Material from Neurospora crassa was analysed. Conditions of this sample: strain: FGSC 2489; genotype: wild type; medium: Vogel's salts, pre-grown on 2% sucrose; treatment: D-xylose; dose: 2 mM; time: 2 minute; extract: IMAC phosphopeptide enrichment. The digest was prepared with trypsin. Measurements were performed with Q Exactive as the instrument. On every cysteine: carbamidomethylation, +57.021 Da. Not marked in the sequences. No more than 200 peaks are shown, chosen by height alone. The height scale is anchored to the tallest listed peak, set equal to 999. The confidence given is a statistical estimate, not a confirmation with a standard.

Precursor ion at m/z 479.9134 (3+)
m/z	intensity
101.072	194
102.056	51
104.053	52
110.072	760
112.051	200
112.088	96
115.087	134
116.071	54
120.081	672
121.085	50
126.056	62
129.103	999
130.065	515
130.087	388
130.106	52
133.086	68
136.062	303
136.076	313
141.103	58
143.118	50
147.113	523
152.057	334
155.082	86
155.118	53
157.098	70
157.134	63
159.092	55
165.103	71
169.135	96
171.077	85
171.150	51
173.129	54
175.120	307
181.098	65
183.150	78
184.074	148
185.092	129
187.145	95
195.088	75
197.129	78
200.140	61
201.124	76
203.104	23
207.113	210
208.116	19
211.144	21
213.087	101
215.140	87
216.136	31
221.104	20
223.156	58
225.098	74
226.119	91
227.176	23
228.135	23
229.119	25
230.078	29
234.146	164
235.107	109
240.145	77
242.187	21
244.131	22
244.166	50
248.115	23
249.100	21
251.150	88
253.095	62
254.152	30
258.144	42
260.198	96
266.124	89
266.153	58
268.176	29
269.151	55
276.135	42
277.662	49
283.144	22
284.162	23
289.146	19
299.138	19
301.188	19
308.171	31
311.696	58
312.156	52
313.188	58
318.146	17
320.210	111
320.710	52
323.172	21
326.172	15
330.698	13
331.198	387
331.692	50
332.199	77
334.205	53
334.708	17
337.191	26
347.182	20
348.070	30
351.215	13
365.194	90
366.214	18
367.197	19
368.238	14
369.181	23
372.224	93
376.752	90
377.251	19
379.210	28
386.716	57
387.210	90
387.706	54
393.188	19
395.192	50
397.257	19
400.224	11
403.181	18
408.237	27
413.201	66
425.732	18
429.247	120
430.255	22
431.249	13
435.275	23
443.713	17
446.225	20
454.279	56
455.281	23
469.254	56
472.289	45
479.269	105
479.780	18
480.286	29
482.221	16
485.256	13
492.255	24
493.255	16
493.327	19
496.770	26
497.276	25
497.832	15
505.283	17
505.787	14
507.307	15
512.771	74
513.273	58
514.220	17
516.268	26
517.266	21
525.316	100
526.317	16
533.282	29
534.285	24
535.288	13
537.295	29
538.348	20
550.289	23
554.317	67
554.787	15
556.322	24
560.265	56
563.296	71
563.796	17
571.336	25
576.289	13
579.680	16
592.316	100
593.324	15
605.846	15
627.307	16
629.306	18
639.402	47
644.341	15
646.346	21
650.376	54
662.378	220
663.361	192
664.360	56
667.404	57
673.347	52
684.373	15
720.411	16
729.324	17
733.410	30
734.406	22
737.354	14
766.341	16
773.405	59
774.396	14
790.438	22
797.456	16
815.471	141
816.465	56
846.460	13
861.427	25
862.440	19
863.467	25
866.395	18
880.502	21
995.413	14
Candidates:
#1 KRWT[+79.9663]LLNDPSK (0.99)
PTMs: phosphorylation on T4; Elemental formula: C61H101N18O20P; Calculated monoisotopic mass: 1436.7177 Da; Matched intensity: 23%; Bonds covered: 6 of 10; Species: Neurospora crassa
Fragment matches:
147.113: y1
234.146: y2
331.198: y3
446.225: y4
560.265: y5
673.347: y6
129.103: y1-H2O
130.087: y1-NH3
216.136: y2-H2O
313.188: y3-H2O
157.098: y3-H2O++
268.176: b2-NH3
554.317: b4-H3PO4
277.662: b4-H3PO4++
667.404: b5-H3PO4
334.205: b5-H3PO4++
861.427: b6-NH3
505.283: b8-H3PO4++
112.088: imm. R-NH3
159.092: imm. W
130.106: y1-H2O iso1
332.199: y3 iso1
334.708: b5-H3PO4++ iso1
505.787: b8-H3PO4++ iso1